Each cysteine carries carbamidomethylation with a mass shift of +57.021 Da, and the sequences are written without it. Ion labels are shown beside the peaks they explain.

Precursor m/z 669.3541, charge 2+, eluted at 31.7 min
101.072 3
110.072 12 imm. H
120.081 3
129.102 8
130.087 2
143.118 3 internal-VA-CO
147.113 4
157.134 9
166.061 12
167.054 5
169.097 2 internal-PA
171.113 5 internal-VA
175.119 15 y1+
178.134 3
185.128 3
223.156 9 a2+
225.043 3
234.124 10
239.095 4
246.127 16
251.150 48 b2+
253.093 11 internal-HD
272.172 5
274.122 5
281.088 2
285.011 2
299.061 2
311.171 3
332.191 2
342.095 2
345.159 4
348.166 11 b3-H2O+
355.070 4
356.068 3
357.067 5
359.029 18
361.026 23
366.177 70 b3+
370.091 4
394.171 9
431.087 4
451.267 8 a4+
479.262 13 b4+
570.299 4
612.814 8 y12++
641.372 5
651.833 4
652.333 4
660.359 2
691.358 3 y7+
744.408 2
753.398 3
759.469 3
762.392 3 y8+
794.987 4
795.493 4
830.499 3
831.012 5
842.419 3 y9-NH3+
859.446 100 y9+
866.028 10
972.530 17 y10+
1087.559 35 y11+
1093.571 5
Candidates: {"LHDIPATVAGGMR": "99%"}
Elemental formula: C57H96N18O17S
Theoretical neutral mass: 1336.6922 Da
Error: +1.1 ppm
Bonds covered: 7 of 12
Organism: Frankia alni
Measured neutral mass: 1336.694 Da
Order taken from the database: T7-M12

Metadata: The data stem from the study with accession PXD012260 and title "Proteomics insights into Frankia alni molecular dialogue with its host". The sample was taken from Frankia alni ACN14a. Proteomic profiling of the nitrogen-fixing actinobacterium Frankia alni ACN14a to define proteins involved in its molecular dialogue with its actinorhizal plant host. Conditions of this sample: strain: ACN14a. The protease used was trypsin. Measurements were performed with Q Exactive as the instrument.